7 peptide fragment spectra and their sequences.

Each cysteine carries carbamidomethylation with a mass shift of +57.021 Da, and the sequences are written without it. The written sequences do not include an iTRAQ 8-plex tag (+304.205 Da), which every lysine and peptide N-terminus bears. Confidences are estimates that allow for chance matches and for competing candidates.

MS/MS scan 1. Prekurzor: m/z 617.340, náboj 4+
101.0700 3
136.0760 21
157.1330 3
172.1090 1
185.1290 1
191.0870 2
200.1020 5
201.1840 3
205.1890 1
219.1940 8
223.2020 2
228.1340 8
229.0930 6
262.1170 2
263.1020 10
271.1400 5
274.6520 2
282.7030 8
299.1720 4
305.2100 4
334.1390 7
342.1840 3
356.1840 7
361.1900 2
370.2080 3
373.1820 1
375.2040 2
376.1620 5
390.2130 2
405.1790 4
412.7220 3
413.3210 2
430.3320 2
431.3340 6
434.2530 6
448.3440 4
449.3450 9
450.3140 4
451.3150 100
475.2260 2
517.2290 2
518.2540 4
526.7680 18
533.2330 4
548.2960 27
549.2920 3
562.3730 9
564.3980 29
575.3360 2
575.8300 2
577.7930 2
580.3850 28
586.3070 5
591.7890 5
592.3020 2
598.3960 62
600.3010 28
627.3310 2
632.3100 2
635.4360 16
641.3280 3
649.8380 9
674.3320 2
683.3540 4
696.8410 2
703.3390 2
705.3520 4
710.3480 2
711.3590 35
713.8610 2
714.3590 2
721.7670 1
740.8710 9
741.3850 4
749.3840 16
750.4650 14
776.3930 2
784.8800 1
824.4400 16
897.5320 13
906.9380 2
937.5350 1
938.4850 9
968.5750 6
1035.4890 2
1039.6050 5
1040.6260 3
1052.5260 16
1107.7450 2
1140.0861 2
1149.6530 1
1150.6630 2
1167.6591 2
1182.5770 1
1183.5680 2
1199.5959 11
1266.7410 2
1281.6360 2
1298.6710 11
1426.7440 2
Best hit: ENYLNNFVQAAFDAIK via the M+1 peak
Match confidence: 99%
Other contenders: none in contention
Theoretical neutral mass: 2464.3212 Da
Measured neutral mass: 2465.331 Da (M+1 peak)
Fragment ions:
y1	451.3150
y2	564.3980
y2++	282.7030
y3	635.4360
y4	750.4650
y5	897.5320
y6	968.5750
y7	1039.6050
y8	1167.6591
y9	1266.7410
b1	434.2530
b2	548.2960
b3	711.3590
b4	824.4400
b5	938.4850
b6	1052.5260
b7	1199.5959
b8	1298.6710
y8-H2O	1149.6530
y8-H2O++	575.3360
y8-NH3++	575.8300
b6-NH3	1035.4890
b7-NH3	1182.5770
b8-NH3	1281.6360
a3	683.3540
AI-CO internal	157.1330
QA-CO internal	172.1090
AI internal	185.1290
QA internal	200.1020
LN internal	228.1340
NN internal	229.0930
NF internal	262.1170
FD internal	263.1020
QAA internal	271.1400
VQA internal	299.1720
AFD internal	334.1390
VQAA internal	370.2080
FVQ internal	375.2040
NNF internal	376.1620
NNFV internal	475.2260
Imm-Q	101.0700
Imm-Y	136.0760
whole tag	305.2100
y8-H2O M+1	1150.6630

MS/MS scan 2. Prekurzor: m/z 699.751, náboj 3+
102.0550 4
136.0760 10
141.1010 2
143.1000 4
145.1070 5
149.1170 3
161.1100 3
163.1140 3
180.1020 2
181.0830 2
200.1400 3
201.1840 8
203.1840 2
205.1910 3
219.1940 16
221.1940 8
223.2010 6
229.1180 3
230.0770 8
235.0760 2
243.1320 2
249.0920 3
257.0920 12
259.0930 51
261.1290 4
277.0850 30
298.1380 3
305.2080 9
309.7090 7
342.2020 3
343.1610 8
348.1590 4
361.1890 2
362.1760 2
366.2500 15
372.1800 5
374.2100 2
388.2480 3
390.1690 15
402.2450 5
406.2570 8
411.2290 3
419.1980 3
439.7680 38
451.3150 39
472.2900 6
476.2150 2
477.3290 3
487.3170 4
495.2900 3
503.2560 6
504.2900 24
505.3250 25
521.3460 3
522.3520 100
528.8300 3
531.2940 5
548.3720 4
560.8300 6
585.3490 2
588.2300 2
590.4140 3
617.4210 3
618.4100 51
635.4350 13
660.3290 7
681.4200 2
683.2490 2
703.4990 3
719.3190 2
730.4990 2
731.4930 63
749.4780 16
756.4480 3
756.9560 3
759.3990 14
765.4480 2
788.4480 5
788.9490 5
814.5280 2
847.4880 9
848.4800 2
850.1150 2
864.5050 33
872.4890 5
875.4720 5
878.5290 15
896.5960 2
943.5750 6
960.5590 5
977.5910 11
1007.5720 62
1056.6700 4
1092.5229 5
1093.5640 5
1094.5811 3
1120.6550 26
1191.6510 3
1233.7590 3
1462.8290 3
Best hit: TVLIM[+15.9949]ELIN[+0.9840]NIAK
Match confidence: 95%
Other contenders: none in contention
Theoretical neutral mass: 2096.2376 Da
Measured neutral mass: 2096.231 Da
Fragment ions:
y1	451.3150
y2	522.3520
y3	635.4350
y4	749.4780
y5	864.5050
y6	977.5910
b1	406.2570
b2	505.3250
b3	618.4100
b4	731.4930
b5	878.5290
b6	1007.5720
b7	1120.6550
y3-NH3++	309.7090
y5-NH3	847.4880
y6-NH3	960.5590
y11-NH3++	788.4480
b2-H2O	487.3170
b5-CH4SO	814.5280
b6-CH4SO	943.5750
a2	477.3290
a3	590.4140
a4	703.4990
IN[+0.9840] internal	229.1180
N[+0.9840]N internal	230.0770
EL internal	243.1320
M[+15.9949]E internal	277.0850
LIN[+0.9840] internal	342.2020
IN[+0.9840]N internal	343.1610
LIM[+15.9949] internal	374.2100
IM[+15.9949]E internal	390.1690
Imm-E	102.0550
y11-NH3++ M+1	788.9490

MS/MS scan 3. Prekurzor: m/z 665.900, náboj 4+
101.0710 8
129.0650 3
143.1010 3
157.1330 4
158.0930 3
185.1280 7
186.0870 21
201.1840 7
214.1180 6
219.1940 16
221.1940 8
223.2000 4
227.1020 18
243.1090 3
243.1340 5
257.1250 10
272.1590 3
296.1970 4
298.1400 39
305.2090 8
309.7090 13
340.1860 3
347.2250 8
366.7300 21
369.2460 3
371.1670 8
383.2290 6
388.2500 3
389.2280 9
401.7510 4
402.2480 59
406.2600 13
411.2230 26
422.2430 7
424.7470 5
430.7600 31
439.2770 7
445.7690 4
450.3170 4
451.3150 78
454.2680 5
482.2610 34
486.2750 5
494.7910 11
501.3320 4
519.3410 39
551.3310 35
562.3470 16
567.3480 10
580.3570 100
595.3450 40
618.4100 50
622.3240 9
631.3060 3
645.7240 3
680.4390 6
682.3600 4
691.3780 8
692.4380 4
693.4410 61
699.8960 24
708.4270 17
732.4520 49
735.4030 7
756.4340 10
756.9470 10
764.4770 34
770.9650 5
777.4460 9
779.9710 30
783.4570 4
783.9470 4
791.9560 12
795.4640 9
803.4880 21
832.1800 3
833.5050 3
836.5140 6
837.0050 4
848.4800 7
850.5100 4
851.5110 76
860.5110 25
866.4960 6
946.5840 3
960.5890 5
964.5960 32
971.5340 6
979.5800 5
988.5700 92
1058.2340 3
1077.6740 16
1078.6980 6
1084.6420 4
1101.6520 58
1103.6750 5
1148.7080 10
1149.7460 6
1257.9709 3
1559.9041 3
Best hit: TLVNAGQLPEALALLSALEK via the M+1 peak
Match confidence: 99%
Other contenders: none in contention
Theoretical neutral mass: 2658.5781 Da
Measured neutral mass: 2659.571 Da (M+1 peak)
Fragment ions:
y1	451.3150
y2	580.3570
y3	693.4410
y3++	347.2250
y4	764.4770
y5	851.5110
y6	964.5960
y7	1077.6740
y8	1148.7080
y12++	779.9710
y13++	836.5140
b1	406.2600
b2	519.3410
b3	618.4100
b4	732.4520
b5	803.4880
b6	860.5110
b7	988.5700
b8	1101.6520
y2-H2O	562.3470
y5-H2O	833.5050
y6-H2O	946.5840
y12-H2O++	770.9650
b2-H2O	501.3320
b7-NH3	971.5340
AG internal	129.0650
AL-CO internal	157.1330
NA-CO internal	158.0930
AL internal	185.1280
NA internal	186.0870
VN internal	214.1180
PE internal	227.1020
NAG internal	243.1090
LE internal	243.1340
AGQ internal	257.1250
LSA internal	272.1590
PEA internal	298.1400
LPE internal	340.1860
ALAL internal	369.2460
NAGQ internal	371.1670
LPEA internal	411.2230
PEALA internal	482.2610
PEALAL internal	595.3450
Imm-Q	101.0710
whole tag	305.2090

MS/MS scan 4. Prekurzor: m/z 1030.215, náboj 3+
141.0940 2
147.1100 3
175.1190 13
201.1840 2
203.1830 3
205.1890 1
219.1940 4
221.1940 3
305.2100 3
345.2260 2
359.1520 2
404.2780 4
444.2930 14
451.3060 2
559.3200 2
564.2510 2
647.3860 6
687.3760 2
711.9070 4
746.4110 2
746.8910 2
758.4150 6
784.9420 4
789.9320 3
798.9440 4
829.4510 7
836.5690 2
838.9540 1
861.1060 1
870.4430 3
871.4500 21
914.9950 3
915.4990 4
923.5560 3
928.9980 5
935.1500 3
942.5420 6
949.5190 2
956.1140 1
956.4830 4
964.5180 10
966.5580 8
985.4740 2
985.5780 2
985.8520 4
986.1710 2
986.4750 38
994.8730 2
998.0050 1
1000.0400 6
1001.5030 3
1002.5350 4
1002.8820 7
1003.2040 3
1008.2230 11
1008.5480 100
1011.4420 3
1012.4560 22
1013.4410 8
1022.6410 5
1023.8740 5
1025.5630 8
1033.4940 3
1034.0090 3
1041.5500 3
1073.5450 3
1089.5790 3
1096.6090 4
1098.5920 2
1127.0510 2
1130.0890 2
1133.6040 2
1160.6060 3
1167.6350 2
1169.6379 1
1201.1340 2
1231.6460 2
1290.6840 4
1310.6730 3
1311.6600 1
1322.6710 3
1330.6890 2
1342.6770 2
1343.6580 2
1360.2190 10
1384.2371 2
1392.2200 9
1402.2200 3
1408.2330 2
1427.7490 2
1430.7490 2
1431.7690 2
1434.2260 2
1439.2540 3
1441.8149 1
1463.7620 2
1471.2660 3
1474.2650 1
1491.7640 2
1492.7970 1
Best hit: VKADRDESSPYAAM[+15.9949]LAAQDVAVR via the M+1 peak
Match confidence: 99%
Other contenders: none in contention
Theoretical neutral mass: 3086.6280 Da
Measured neutral mass: 3087.623 Da (M+1 peak)
Fragment ions:
y1	175.1190
y3	345.2260
y4	444.2930
y5	559.3200
y6	687.3760
y7	758.4150
y8	829.4510
y9	942.5420
y10	1089.5790
y11	1160.6060
y12	1231.6460
y14	1491.7640
y19++	1033.4940
y22++	1342.6770
b1	404.2780
b2	836.5690
b4	1022.6410
b6++	647.3860
b7++	711.9070
b9++	798.9440
b11++	928.9980
b12++	964.5180
b13++	1000.0400
b14++	1073.5450
b15++	1130.0890
b17++	1201.1340
b19++	1322.6710
y11-CH4SO	1096.6090
y19-CH4SO++	1001.5030
b8-NH3	1492.7970
b8-H2O++	746.4110
b9-H2O++	789.9320
b10-NH3++	838.9540
precursor-CH4SO+++	1008.5480
precursor-H2O+++	1023.8740
whole tag	305.2100

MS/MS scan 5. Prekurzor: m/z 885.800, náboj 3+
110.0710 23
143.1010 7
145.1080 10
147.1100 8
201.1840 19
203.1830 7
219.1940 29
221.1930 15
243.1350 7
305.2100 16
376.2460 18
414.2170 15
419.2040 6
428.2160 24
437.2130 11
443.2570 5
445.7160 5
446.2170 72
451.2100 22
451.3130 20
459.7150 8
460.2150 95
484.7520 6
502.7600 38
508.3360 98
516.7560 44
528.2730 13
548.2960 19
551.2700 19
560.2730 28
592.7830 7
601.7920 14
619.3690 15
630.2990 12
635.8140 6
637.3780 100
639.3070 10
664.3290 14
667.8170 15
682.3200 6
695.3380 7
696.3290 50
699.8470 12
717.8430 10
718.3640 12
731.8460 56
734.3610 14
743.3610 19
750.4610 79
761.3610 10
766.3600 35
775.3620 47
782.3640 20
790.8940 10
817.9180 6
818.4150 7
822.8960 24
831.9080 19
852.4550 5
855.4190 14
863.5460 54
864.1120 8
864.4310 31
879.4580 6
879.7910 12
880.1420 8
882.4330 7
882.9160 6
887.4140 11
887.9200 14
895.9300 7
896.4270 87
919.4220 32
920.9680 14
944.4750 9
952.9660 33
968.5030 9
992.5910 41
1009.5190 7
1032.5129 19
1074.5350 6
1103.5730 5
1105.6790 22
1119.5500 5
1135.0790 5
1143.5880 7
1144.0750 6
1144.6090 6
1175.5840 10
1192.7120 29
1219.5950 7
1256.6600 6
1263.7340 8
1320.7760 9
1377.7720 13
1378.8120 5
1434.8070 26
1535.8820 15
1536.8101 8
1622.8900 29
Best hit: AGDM[+15.9949]SHISTGGGASLELLEGK via the M+1 peak
Match confidence: 99%
Other contenders: none in contention
Theoretical neutral mass: 2653.3843 Da
Measured neutral mass: 2654.378 Da (M+1 peak)
Fragment ions:
y1	451.3130
y2	508.3360
y3	637.3780
y4	750.4610
y5	863.5460
y6	992.5910
y7	1105.6790
y8	1192.7120
y9	1263.7340
y10	1320.7760
y11	1377.7720
y12	1434.8070
y14	1622.8900
b1	376.2460
b3	548.2960
b4	695.3380
b5	782.3640
b6	919.4220
b6++	460.2150
b7	1032.5129
b7++	516.7560
b8	1119.5500
b8++	560.2730
b10++	639.3070
b11++	667.8170
b12++	696.3290
b13++	731.8460
b14++	775.3620
b15++	831.9080
b16++	896.4270
b17++	952.9660
b18++	1009.5190
y3-H2O	619.3690
b5-CH4SO	718.3640
b6-CH4SO	855.4190
b6-H2O++	451.2100
b7-CH4SO	968.5030
b8-H2O++	551.2700
b9-H2O++	601.7920
b10-H2O++	630.2990
b14-H2O++	766.3600
b15-H2O++	822.8960
b16-H2O++	887.4140
precursor-H2O+++	879.4580
precursor-NH3+++	879.7910
LE internal	243.1350
Imm-H	110.0710
whole tag	305.2100
b16-H2O++ M+1	887.9200

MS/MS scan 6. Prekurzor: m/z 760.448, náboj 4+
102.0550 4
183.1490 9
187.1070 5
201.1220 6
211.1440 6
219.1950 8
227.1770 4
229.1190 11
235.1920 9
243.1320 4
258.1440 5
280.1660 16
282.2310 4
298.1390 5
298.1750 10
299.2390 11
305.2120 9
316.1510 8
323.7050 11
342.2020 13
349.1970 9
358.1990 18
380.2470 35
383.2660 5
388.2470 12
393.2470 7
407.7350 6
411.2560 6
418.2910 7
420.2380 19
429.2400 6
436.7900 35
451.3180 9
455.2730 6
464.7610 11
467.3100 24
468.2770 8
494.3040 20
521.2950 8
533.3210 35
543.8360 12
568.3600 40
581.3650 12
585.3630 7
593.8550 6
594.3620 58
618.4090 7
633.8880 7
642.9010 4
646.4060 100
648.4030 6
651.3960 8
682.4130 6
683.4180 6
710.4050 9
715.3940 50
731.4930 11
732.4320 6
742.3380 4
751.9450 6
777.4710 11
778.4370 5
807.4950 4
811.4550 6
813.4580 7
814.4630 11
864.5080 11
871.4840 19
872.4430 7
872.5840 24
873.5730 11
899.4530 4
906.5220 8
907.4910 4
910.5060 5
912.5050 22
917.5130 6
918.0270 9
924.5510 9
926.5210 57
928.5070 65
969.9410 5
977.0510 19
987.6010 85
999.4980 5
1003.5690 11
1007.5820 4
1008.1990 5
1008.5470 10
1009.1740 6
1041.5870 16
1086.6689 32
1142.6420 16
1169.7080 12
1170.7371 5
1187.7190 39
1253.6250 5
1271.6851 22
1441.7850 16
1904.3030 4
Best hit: DILLLDVTPLSLGIETLGGVM[+31.9898]TK
Match confidence: 90%
Other contenders: none in contention
Theoretical neutral mass: 3037.7446 Da
Measured neutral mass: 3037.763 Da
Fragment ions:
y1	451.3180
y3	715.3940
y3++	358.1990
y4	814.4630
y4++	407.7350
y5	871.4840
y6	928.5070
y6++	464.7610
y7	1041.5870
y7++	521.2950
y8	1142.6420
y9	1271.6851
y11	1441.7850
y15++	926.5210
y16++	977.0510
b1	420.2380
b2	533.3210
b3	646.4060
b5	872.5840
b6	987.6010
b7	1086.6689
b8	1187.7190
y3-H2O++	349.1970
y15-H2O++	917.5130
b8-H2O	1169.7080
a3	618.4090
PL-CO internal	183.1490
VT internal	201.1220
PL internal	211.1440
IL internal	227.1770
LD internal	229.1190
IE internal	243.1320
SLG internal	258.1440
VTP-H2O internal	280.1660
DVT-H2O internal	298.1390
VTP internal	298.1750
DVT internal	316.1510
LLD internal	342.2020
VTPL internal	411.2560
PLSLG internal	468.2770
PLSLGI internal	581.3650
Imm-E	102.0550
whole tag	305.2120

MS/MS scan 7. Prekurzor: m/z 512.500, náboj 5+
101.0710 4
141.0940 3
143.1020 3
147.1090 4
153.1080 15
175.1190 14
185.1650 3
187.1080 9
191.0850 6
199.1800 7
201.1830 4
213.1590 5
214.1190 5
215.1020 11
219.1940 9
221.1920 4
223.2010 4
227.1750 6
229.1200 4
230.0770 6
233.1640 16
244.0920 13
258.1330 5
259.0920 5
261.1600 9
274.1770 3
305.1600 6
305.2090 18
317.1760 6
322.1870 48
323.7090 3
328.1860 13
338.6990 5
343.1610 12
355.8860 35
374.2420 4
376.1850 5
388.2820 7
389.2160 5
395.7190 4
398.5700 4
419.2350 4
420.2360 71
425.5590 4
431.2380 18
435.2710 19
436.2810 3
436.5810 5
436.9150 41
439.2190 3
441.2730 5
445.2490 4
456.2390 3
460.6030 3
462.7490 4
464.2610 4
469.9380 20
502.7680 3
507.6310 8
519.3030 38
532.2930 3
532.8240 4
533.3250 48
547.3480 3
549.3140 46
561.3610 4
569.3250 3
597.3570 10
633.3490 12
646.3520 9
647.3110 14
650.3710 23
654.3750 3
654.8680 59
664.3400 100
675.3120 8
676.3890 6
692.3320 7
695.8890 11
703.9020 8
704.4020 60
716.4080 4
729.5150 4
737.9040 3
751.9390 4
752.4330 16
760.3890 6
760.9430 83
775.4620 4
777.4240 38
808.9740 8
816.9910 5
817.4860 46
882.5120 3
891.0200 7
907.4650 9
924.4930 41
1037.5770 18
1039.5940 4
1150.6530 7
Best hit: DVNKQDVLLFIDNIFR via the M+1 peak
Match confidence: 99%
Other contenders: none in contention
Theoretical neutral mass: 2556.4525 Da
Measured neutral mass: 2557.464 Da (M+1 peak)
Fragment ions:
y1	175.1190
y2	322.1870
y3	435.2710
y4	549.3140
y5	664.3400
y6	777.4240
y6++	389.2160
y7	924.4930
y7++	462.7490
y8	1037.5770
y9	1150.6530
b1	420.2360
b2	519.3030
b3	633.3490
b4++	533.3250
b5++	597.3570
b6++	654.8680
b7++	704.4020
b8++	760.9430
b9++	817.4860
b10++	891.0200
y2-NH3	305.1600
y4-NH3	532.2930
y5-NH3	647.3110
y6-NH3	760.3890
y7-NH3	907.4650
y12-H2O++	737.9040
b6-NH3++	646.3520
b7-NH3++	695.8890
b8-H2O++	751.9390
b8-NH3++	752.4330
b9-NH3++	808.9740
b10-NH3++	882.5120
VL-CO internal	185.1650
DV-CO internal	187.1080
LL-CO internal	199.1800
VL internal	213.1590
VN internal	214.1190
DV internal	215.1020
LL internal	227.1750
DN internal	230.0770
LF-CO internal	233.1640
QD internal	244.0920
LF internal	261.1600
DVL internal	328.1860
QDV internal	343.1610
LLF internal	374.2420
FID internal	376.1850
DVLL internal	441.2730
NK internal	547.3480
KQ internal	561.3610
KQD internal	676.3890
KQDV internal	775.4620
Imm-Q	101.0710
whole tag	305.2090

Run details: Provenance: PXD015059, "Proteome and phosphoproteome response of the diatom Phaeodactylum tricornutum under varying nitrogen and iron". Biological source: Phaeodactylum tricornutum. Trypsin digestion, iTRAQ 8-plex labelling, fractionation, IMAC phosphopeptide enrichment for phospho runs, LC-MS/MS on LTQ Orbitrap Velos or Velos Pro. Digestion of the proteins employed trypsin. Instrument: LTQ Orbitrap Velos.